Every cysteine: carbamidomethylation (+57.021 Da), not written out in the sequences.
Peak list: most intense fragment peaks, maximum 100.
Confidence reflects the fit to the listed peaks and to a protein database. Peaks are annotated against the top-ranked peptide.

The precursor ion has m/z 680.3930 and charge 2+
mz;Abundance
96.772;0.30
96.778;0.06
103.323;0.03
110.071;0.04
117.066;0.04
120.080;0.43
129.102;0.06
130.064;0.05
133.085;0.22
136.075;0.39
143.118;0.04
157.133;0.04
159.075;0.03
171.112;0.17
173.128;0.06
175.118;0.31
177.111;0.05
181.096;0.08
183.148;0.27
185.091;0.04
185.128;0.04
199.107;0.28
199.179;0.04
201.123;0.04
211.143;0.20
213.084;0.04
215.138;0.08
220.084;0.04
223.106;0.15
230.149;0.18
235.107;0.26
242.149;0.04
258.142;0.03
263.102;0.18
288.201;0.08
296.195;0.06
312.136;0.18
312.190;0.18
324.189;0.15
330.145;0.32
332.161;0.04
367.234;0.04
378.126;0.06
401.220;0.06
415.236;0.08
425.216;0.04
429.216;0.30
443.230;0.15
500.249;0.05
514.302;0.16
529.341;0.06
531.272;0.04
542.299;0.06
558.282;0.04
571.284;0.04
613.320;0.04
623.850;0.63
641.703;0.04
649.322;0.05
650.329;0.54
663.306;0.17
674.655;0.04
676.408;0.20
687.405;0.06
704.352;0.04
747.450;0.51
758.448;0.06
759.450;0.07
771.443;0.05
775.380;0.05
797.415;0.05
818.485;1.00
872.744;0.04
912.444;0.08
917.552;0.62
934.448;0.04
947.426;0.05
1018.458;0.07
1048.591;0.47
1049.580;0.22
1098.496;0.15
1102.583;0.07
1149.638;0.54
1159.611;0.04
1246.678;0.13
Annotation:
mz,ion
175.118,y1
288.201,y2
529.341,y4
676.408,y5
747.450,y6
818.485,y7
917.552,y8
1048.591,y9
1149.638,y10
623.850,y11++
211.143,b2
312.190,b3
443.230,b4
542.299,b5
425.216,b4-H2O
183.148,a2
415.236,a4
514.302,a5
143.118,int VA-CO
171.112,int VA
181.096,int PT-H2O
199.107,int PT
242.149,int QL
312.136,int PTM-H2O
330.145,int PTM
332.161,int TMV
429.216,int PTMV
500.249,int PTMVA
571.284,int PTMVAA
120.080,imm(F)
Best hit: IPTMVAAFQLIR [firm]
Mass error: -2.2 ppm
Explained intensity: 60%
Residues the ladder does not order: Q9-L10

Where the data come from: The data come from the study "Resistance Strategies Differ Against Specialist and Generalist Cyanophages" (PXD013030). The study examines how naturally resistant marine Synechococcus cyanobacteria resist infection by specialist and generalist cyanophages, and whether resistance acts outside the cell (blocking entry) or inside it (arrest during infection). Proteomics was run on cyanobacterial cultures infected with cyanophages, plus an uninfected culture. Sample conditions: organism: Synechococcus; treatment: cyanophage infection. Cleavage enzyme: trypsin. Mass spectrometer: Q Exactive. Fragmentation method: HCD.